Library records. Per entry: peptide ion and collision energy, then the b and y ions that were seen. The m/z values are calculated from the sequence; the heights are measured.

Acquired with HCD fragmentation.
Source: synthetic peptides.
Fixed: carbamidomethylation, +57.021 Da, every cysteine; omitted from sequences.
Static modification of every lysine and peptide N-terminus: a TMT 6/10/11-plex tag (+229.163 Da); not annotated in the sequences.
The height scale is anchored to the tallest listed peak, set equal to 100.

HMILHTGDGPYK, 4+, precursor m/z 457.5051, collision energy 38
#1 184.118, 2 b1^2
#2 249.638, 1 b2^2
#3 306.180, 4 b3^2
#4 318.700, 5 y3^2
#5 340.527, 1 b7^3
#6 362.723, 3 b4^2
#7 367.229, 17 b1
#8 376.276, 100 y1
#9 378.869, 6 b8^3
#10 397.876, 5 b9^3
#11 431.252, 16 b5^2
#12 481.776, 8 b6^2
#13 498.270, 18 b2
#14 510.287, 6 b7^2
#15 539.339, 57 y2
#16 567.800, 21 b8^2
#17 596.311, 38 b9^2
#18 611.354, 21 b3
#19 636.392, 2 y3
#20 693.413, 1 y4
#21 724.438, 25 b4
#22 861.497, 2 b5

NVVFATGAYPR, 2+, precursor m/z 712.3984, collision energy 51
#1 175.119, 31 y1
#2 272.172, 21 y2
#3 344.213, 100 b1
#4 368.193, 1 y7^2
#5 435.235, 3 y3
#6 443.282, 67 b2
#7 542.350, 54 b3
#8 563.294, 5 y5
#9 664.341, 1 y6
#10 689.418, 24 b4
#11 735.378, 1 y7
#12 760.456, 8 b5
#13 861.503, 1 b6
#14 882.447, 1 y8

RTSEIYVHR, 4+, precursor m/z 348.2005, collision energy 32
#1 156.593, 5 y2^2
#2 175.119, 35 y1
#3 193.639, 1 b1^2
#4 206.127, 2 y3^2
#5 244.163, 2 b2^2
#6 287.679, 6 b3^2
#7 312.178, 41 y2
#8 352.200, 100 b4^2
#9 408.742, 22 b5^2
#10 411.246, 23 y3
#11 490.274, 7 b6^2
#12 574.310, 10 y4
#13 703.394, 19 b4
#14 816.478, 9 b5
#15 979.541, 1 b6

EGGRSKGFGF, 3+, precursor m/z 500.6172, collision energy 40
#1 166.086, 100 y1
#2 223.108, 98 y2
#3 315.182, 51 b4^2
#4 358.698, 8 b5^2
#5 359.213, 63 b1
#6 370.176, 8 y3
#7 416.234, 25 b2
#8 473.256, 47 b3
#9 542.809, 10 y8^2
#10 565.838, 4 b7^2
#11 571.319, 96 y9^2
#12 629.357, 8 b4
#13 716.389, 22 b5
#14 784.456, 14 y5
#15 871.488, 22 y6

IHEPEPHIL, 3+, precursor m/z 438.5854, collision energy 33
#1 132.102, 7 y1
#2 240.660, 58 b2^2
#3 245.186, 11 y2
#4 304.674, 1 y5^2
#5 305.182, 38 b3^2
#6 343.254, 60 b1
#7 353.200, 12 y6^2
#8 353.708, 22 b4^2
#9 382.245, 12 y3
#10 418.229, 32 b5^2
#11 466.756, 45 b6^2
#12 479.298, 44 y4
#13 480.313, 100 b2
#14 535.285, 28 b7^2
#15 608.340, 4 y5
#16 609.356, 53 b3
#17 705.393, 12 y6
#18 706.409, 6 b4
#19 834.436, 1 y7
#20 835.451, 28 b5
#21 932.504, 3 b6

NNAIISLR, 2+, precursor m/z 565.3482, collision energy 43
#1 175.119, 80 y1
#2 288.203, 8 y2
#3 344.213, 18 b1
#4 375.235, 11 y3
#5 458.256, 52 b2
#6 488.319, 9 y4
#7 529.293, 100 b3
#8 601.403, 5 y5
#9 642.377, 65 b4
#10 672.440, 8 y6
#11 755.461, 16 b5
#12 786.483, 8 y7
#13 842.493, 10 b6